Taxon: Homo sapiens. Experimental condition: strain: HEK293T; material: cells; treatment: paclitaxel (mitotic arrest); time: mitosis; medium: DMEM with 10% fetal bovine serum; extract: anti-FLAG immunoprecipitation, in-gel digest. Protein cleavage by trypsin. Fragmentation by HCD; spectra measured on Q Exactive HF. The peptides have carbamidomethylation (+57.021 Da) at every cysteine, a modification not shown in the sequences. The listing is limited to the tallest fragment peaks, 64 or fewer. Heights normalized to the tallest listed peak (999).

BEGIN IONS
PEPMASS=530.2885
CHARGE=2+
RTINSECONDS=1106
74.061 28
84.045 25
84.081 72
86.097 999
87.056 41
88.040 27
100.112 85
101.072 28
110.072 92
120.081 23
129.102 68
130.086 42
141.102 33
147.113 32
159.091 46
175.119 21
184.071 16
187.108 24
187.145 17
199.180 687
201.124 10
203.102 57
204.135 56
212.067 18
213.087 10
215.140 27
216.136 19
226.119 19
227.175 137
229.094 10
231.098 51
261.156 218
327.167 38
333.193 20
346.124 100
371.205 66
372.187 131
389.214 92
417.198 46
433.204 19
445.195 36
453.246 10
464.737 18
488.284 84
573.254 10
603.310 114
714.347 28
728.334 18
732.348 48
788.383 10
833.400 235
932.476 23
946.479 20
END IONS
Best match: IISEEVQNK [near certain, 99%]
Modifications: none | Elemental formula: C45H78N12O17 | Calculated mass: 1058.5608 Da | Precursor error: +1.6 ppm | Intensity explained: 75% | Bond coverage: 6 of 8 | Protein: Glucosylceramide transporter ABCA12 (ABCA12, Q86UK0) | Protein positions: 2431-2439 | Protein's organism: Homo sapiens | Neutral mass: 1058.562 Da
Peak annotations:
y1	147.113
y2	261.156
y3	389.214
y4	488.284
y7	833.400
y8	946.479
b2	227.175
y1-H2O	129.102
y1-NH3	130.086
y3-H2O	371.205
y3-NH3	372.187
y8-H2O^2+	464.737
a2	199.180
internal-IS	201.124
internal-SEE	346.124
internal-SEEV	445.195
immonium E-H2O	84.045
immonium K-NH3	84.081
immonium L/I	86.097
immonium N	87.056
immonium Q	101.072